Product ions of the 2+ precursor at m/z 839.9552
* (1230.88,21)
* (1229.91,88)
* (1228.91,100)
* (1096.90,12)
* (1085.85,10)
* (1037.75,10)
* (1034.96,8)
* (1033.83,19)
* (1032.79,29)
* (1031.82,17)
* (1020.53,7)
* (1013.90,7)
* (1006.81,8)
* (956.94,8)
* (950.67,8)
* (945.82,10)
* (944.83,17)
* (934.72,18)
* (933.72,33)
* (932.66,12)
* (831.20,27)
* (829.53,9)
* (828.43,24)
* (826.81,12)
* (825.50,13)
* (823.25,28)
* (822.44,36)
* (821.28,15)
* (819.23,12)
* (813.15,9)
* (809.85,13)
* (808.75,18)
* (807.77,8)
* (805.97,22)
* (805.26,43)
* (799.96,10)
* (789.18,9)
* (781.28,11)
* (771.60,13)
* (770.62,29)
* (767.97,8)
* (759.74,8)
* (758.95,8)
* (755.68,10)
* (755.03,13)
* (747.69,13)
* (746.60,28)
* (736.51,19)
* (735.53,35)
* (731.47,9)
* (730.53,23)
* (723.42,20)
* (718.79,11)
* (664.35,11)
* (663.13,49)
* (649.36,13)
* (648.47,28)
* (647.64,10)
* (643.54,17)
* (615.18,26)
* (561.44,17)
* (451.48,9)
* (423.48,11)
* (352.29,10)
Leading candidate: FGFVPVVVVSSPAM[Oxidation]AR
Conf.: probable, 90%
Theoretical neutral mass: 1677.8912 Da
Precursor error: +2.7 ppm
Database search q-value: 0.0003
Fragment annotation: 561.44 -> y5+, 648.47 -> y6+, 735.53 -> y7+, 933.72 -> y9+, 1032.79 -> y10+, 1228.91 -> y12+, 615.18 -> y12++, 352.29 -> b3+, 451.48 -> b4+, 647.64 -> b6+, 746.60 -> b7+, 944.83 -> b9+, 1031.82 -> b10+, 1013.90 -> b10-H2O+, 423.48 -> a4+, 831.20 -> precursor-H2O++, 649.36 -> y6+ isotope, 736.51 -> y7+ isotope, 747.69 -> b7+ isotope, 934.72 -> y9+ isotope, 945.82 -> b9+ isotope, 1033.83 -> y10+ isotope, 1229.91 -> y12+ isotope

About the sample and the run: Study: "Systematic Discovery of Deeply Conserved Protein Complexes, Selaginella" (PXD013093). The sample analysed here came from Selaginella moellendorffii. Co-fractionation mass spectrometry of a native protein extract from the spike moss Selaginella moellendorffii to discover conserved protein complexes. One extract from green tissue was separated by size exclusion chromatography and by a triple-column ion exchange series, and each fraction was analysed by LC-MS/MS. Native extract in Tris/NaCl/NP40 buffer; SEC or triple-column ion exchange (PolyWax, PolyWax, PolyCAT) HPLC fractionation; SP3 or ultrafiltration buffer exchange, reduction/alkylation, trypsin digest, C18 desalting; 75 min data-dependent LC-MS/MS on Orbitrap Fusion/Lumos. Sample conditions: run type: fraction series; material: green tissue; extract: native protein extract, size exclusion chromatography; fraction: SEC fraction 06. Cleavage enzyme: trypsin. For these measurements the instrument was Orbitrap Fusion Lumos. Fragments were measured at unit resolution, so match them within 0.5 m/z.